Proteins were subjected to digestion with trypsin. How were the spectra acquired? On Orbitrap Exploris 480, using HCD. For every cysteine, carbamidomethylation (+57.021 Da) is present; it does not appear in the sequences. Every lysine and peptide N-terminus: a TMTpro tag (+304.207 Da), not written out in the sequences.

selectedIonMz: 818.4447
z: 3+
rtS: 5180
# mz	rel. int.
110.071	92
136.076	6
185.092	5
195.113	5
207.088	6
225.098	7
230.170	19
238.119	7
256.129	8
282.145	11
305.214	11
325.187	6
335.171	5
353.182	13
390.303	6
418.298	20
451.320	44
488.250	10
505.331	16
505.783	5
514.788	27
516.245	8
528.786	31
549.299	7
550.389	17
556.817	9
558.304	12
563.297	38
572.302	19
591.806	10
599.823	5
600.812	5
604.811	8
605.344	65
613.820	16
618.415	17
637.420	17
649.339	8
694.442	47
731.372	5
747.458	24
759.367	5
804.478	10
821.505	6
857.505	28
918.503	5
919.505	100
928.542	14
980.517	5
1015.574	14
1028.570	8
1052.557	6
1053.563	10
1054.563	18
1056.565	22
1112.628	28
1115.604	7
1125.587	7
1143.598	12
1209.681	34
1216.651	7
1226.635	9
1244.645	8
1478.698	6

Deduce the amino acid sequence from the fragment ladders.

The precursor is at m/z 818.4447, its charge is 3+, and its neutral mass is 2452.312 Da.

From the C-terminus, the y series, with water plus one proton (19.018) as its origin:
y1 451.320: +432.302 = K(+304.21)
y2 550.389: +99.069 = V
y3 637.420: +87.031 = S
y4 694.442: +57.022 = G
y5 857.505: +163.063 = Y
y6 928.542: +71.037 = A
y7 1015.574: +87.032 = S
y8 1112.628: +97.054 = P
y9 1209.681: +97.053 = P
The whole peptide (MH+) lies 1243.64 above the last y ion, matching unidentified residues

b series, read from the N-terminus, starting from a proton (1.007):
b1 418.298: +417.291 = L/I with the terminal +304.21
b2 505.331: +87.033 = S
b3 618.415: +113.084 = L/I
b4 747.458: +129.043 = E
b5 804.478: +57.020 = G
b6 919.505: +115.027 = D
b7 1056.565: +137.060 = H
b8 1143.598: +87.033 = S
b9 1244.645: +101.047 = T

LSLEGDHSTPPSAYGSVK matches; calculated mass 2452.309 Da. The mass differences alone cannot distinguish L from I.

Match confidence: 0.99
Ions assigned: imm. H at 110.071; imm. Y at 136.076; internal PS at 185.092; internal PP at 195.113; internal HS-H2O at 207.088; internal HS at 225.098; internal PSA-H2O at 238.119; internal PSA at 256.129; internal PPS at 282.145; tag ion at 305.214; internal PPSA at 353.182; a1 at 390.303; b1 at 418.298; y1 at 451.320; b2 at 505.331; internal PPSAY at 516.245; b7^2+ at 528.786; y2 at 550.389; y8^2+ at 556.817; b8-H2O^2+ at 563.297; b8^2+ at 572.302; y9^2+ at 605.344; b9-H2O^2+ at 613.820; b3 at 618.415; y3 at 637.420; y4 at 694.442; b4 at 747.458; b5 at 804.478; y5 at 857.505; b6 at 919.505; y6 at 928.542; y7 at 1015.574; a7 at 1028.570; b7 at 1056.565; y8 at 1112.628; a8 at 1115.604; b8-H2O at 1125.587; b8 at 1143.598; y9 at 1209.681; a9 at 1216.651; b9-H2O at 1226.635; b9 at 1244.645